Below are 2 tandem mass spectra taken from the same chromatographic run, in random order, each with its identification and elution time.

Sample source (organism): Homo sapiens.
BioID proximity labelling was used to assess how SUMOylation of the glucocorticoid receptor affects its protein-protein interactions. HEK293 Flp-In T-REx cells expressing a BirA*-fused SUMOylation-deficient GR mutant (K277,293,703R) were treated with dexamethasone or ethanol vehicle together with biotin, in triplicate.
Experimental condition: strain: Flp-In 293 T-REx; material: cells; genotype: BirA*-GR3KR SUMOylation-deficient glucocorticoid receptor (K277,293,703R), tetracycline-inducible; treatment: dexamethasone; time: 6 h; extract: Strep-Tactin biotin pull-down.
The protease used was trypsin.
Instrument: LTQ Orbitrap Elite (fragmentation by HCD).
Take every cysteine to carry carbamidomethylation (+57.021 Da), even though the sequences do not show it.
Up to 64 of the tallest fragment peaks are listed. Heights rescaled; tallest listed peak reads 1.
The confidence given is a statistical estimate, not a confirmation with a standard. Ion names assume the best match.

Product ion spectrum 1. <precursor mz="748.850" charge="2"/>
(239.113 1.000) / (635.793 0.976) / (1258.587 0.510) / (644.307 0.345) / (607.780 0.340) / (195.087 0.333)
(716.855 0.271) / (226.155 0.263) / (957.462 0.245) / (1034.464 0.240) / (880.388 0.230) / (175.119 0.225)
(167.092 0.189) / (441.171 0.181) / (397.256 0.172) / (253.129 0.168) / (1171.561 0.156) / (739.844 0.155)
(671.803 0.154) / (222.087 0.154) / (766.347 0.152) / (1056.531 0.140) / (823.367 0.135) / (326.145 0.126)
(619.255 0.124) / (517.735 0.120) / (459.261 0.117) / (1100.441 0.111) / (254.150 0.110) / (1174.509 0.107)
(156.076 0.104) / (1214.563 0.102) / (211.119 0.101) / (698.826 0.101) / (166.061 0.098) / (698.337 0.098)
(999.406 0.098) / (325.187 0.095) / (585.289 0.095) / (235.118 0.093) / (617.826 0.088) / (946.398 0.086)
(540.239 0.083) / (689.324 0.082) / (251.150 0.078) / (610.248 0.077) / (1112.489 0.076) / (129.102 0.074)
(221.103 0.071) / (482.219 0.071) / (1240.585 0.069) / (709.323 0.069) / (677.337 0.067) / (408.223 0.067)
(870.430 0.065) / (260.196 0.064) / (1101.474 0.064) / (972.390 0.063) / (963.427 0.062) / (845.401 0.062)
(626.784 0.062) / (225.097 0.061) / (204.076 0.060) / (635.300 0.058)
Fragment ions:
y2: 260.196
y3: 397.256
y7: 870.430
y8: 957.462
y9: 1056.531
y10: 1171.561
y11: 1258.587
b2: 239.113
b3: 326.145
b4: 441.171
b5: 540.239
b9: 972.390
b10: 1100.441
b11++: 619.255
y1-H2O: 129.102
y11-H2O: 1240.585
y12-H2O++: 689.324
b2-H2O: 221.103
b11-H2O++: 610.248
a2: 211.119
precursor-H2O++: 739.844
Peptide: THSDVSSEQ[Deamidated]QHLK
Confidence: fairly high, 85%
Lower-ranked matches: THSDVSSEQQ[Deamidated]HLK - very low, 10%
The site of the modification is ambiguous.
RT: 12.6 min

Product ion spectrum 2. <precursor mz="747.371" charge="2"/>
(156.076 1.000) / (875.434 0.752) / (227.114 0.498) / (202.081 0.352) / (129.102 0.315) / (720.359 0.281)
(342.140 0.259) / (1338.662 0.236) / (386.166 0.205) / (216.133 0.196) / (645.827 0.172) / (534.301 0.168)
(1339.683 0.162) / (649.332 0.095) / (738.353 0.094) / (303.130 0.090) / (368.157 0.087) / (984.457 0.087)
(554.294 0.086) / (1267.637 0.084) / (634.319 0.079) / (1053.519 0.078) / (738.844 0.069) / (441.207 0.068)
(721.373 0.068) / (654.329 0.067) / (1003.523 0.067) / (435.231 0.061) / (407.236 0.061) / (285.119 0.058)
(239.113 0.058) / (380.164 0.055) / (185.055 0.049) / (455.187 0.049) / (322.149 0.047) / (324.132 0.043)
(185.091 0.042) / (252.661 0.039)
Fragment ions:
y1: 156.076
y2: 227.114
y3: 342.140
y4: 441.207
y5: 554.294
y8: 875.434
y9: 1003.523
b2: 202.081
b3: 303.130
b10: 1053.519
b12: 1267.637
b12++: 634.319
b13: 1338.662
y3-H2O: 324.132
b2-NH3: 185.055
b3-H2O: 285.119
b4-H2O: 386.166
precursor-H2O++: 738.353
int PS: 185.091
int SK: 216.133
int PSH: 322.149
int PSHL: 435.231
int PSHLV: 534.301
int PSHLVD: 649.332
Peptide: SNTTSKPSHLVDAH
Confidence: high, 99%
Lower-ranked matches: none found
RT: 11.5 min